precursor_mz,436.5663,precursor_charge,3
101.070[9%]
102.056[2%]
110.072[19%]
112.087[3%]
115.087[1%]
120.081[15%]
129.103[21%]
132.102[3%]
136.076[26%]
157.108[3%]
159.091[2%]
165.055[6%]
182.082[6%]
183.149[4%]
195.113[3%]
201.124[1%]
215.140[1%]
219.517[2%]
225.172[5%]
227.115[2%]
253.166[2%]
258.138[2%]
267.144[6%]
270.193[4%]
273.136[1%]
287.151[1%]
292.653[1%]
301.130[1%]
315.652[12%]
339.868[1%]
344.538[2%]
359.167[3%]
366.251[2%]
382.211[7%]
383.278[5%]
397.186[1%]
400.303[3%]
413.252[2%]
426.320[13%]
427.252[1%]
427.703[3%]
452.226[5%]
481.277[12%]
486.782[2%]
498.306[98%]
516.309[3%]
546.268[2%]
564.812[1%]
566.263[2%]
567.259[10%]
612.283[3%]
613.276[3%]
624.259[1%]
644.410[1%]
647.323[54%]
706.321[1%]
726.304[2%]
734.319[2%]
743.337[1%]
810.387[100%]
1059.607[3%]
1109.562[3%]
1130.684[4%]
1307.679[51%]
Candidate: RILDSRDRNY (99%)
Modified residues: none
Mass error: +2.2 ppm
Source protein: Vang-like protein 1 (VANGL1, Q8TAA9)
Position in protein: 207-216
Protein's organism: Homo sapiens
Peak identities:
ion	m/z
y6	810.387
b4	498.306
p	1307.679
imm Y	136.076
b4-NH3	481.277
y4	567.259
y1	182.082
y3	452.226
b3	383.278
b2	270.193
imm R-NH3	112.087
int(DSR)	359.167
b2-NH3	253.166
b3-NH3	366.251
y6-NH3(2+)	397.186

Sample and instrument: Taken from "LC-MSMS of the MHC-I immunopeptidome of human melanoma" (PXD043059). The sample was sourced from Homo sapiens. Sample details: extract: MHC class I immunoprecipitated peptides. Note that the peptides were measured with no protease digestion. The instrument used was orbitrap.